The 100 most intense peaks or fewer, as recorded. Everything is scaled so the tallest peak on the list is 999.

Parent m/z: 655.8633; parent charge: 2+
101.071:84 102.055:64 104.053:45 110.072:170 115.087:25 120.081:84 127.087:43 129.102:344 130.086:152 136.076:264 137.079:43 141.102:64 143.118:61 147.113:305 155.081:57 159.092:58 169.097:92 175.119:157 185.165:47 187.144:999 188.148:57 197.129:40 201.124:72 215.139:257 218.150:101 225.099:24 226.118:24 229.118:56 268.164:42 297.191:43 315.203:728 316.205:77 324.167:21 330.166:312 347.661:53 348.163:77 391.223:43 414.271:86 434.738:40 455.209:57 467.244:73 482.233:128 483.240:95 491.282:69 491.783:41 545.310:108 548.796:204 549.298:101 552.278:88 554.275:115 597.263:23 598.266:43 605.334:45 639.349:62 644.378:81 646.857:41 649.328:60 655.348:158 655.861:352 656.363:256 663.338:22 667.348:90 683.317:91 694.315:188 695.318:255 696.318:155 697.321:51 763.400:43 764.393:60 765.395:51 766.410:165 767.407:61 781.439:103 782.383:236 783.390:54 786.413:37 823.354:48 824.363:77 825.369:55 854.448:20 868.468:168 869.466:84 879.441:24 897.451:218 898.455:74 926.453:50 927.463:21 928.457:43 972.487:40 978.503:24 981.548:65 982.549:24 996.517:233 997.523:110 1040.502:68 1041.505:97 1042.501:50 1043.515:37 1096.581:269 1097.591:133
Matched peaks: y1 = 147.11, y2 = 218.15, y3 = 315.20, y4 = 414.27, y5 = 545.31, y6 = 644.38, y7 = 781.44, y7++ = 391.22, y8 = 868.47, y8++ = 434.74, y9 = 981.55, y9++ = 491.28, y10 = 1096.58, y10++ = 548.80, y11++ = 605.33, b2 = 215.14, b3 = 330.17, b6 = 667.35, b7 = 766.41, b8 = 897.45, b9 = 996.52, y1-H2O = 129.10, y1-NH3 = 130.09, y2-NH3 = 201.12, y3-H2O = 297.19, b2-H2O = 197.13, b6-H2O = 649.33, b8-H2O = 879.44, b9-H2O = 978.50, a2 = 187.14, a6 = 639.35, p-H2O++ = 646.86, p++ = 655.86, internal PA-CO = 141.10, internal PA = 169.10, internal SH = 225.10, internal ID = 229.12, internal VPA = 268.16, internal SHV = 324.17, internal SHVM = 455.21, internal HVMV = 467.24, imm. M = 104.05, imm. H = 110.07, a2 13C = 188.15, y3 13C = 316.21, y9++ 13C = 491.78, y10++ 13C = 549.30, p++ 13C = 656.36, b7 13C = 767.41, y8 13C = 869.47, b8 13C = 898.46, y9 13C = 982.55, b9 13C = 997.52, y10 13C = 1097.59
Top hit: TIDLSHVMVPAK [0.99]
Mods: none
Chemical formula: C58H99N15O17S
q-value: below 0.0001
Source protein: AIPR protein (Pden_2090, A1B3T8)
Species: Paracoccus denitrificans
Probable second peptide in the scan: YRLPMTYNVEPDGSYR, 3+, precursor 654.31. Ions: y1 = 175.12, y4 = 482.23, y5 = 597.26, y6 = 694.32, y7 = 823.35

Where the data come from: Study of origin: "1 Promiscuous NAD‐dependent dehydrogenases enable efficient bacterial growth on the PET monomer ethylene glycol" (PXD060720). This sample is of Paracoccus denitrificans SD1 origin. The digest was prepared with trypsin. Instrument = Orbitrap Exploris 480; fragmentation = HCD.